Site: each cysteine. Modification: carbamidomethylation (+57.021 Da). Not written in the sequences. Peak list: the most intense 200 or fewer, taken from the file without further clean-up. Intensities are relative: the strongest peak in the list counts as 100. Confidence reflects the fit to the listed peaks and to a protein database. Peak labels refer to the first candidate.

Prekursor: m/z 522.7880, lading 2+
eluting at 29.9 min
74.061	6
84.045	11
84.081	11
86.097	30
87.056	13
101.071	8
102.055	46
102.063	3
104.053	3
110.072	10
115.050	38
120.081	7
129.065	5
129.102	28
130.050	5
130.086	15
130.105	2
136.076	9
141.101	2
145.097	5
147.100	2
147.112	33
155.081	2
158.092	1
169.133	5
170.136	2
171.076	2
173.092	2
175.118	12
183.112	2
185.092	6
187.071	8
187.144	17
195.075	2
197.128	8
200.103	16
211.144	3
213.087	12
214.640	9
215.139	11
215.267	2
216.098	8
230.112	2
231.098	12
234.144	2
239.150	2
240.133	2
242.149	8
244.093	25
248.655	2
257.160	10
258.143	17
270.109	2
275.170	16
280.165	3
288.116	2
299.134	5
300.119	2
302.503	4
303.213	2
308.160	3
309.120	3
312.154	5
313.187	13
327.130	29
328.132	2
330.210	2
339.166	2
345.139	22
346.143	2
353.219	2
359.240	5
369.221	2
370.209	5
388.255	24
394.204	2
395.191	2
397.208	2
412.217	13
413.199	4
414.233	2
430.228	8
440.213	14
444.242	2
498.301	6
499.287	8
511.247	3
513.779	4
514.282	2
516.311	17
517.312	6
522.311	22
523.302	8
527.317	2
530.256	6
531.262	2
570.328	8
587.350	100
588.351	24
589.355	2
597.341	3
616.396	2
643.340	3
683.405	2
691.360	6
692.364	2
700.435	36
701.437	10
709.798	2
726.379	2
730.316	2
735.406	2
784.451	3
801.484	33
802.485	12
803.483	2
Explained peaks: 74.061 T immonium; 84.045 E-H2O immonium; 84.081 K-NH3 immonium; 86.097 L/I immonium; 87.056 a2; 101.071 Q immonium; 102.055 E immonium; 115.050 b2; 129.102 y1-H2O; 130.086 y1-NH3; 130.105 y1-H2O isotope; 147.112 y1; 187.071 internal GE; 187.144 internal TI-CO; 197.128 internal TI-H2O; 200.103 internal AQ; 213.087 internal ET-H2O; 215.139 internal TI; 216.098 a3; 231.098 internal ET; 242.149 internal QL; 244.093 b3; 257.160 y2-H2O; 258.143 y2-NH3; 270.109 internal GET-H2O; 275.170 y2; 288.116 internal GET; 313.187 internal IAQ; 327.130 b4-H2O; 328.132 b4-H2O isotope; 345.139 b4; 346.143 b4 isotope; 370.209 internal QLQ; 388.255 y3; 414.233 internal TIAQ; 440.213 b5-H2O; 498.301 y4-H2O; 499.287 y4-NH3; 511.247 b6-H2O; 513.779 precursor-H2O 2+; 514.282 precursor-H2O 2+ isotope; 516.311 y4; 517.312 y4 isotope; 570.328 y5-NH3; 587.350 y5; 588.351 y5 isotope; 589.355 y5 2nd isotope; 683.405 y6-NH3; 700.435 y6; 701.437 y6 isotope; 784.451 y7-NH3; 801.484 y7; 802.485 y7 isotope; 803.483 y7 2nd isotope
Leading candidate: GGETIAQLQK [99%]
Mods: none | Explained intensity: 77% | Cleavages seen: 8 of 9 | Precursor neutral mass: 1043.561 Da | Order taken from the database: none

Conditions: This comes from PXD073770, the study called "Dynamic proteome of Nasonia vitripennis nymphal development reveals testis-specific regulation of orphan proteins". In terms of species, the sample is from Nasonia vitripennis. The protease here was trypsin. Spectrometer: Q Exactive HF.